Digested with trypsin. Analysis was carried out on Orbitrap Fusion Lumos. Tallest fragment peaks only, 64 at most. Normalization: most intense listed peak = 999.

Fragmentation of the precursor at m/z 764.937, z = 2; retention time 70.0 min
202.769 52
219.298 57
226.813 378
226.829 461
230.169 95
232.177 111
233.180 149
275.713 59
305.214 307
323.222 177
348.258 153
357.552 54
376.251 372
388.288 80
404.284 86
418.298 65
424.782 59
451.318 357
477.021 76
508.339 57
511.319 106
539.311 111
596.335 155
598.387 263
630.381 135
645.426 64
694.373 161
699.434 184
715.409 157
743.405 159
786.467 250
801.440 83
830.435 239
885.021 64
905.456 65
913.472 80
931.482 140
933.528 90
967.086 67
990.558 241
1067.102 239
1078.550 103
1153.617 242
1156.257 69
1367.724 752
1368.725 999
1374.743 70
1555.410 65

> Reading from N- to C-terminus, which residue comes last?
Lysine (K)

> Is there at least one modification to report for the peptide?
Yes, this peptide carries a TMTpro tag on the N-terminus and a TMTpro tag on K8.

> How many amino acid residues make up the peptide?
Its length is 8 residues.

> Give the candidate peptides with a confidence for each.
(tmtpro)-AYGFSTFK(tmtpro)
Certainty: 0.99
Lower-ranked matches: none found

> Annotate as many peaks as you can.
m/z 305.214: intact tag
m/z 348.258: a(1)
m/z 376.251: b(1)
m/z 451.318: y(1)
m/z 511.319: a(2)
m/z 539.311: b(2)
m/z 596.335: b(3)
m/z 598.387: y(2)
m/z 699.434: y(3)
m/z 715.409: a(4)
m/z 743.405: b(4)
m/z 786.467: y(4)
m/z 830.435: b(5)
m/z 913.472: b(6)-H2O
m/z 931.482: b(6)
m/z 933.528: y(5)
m/z 990.558: y(6)
m/z 1078.550: b(7)
m/z 1153.617: y(7)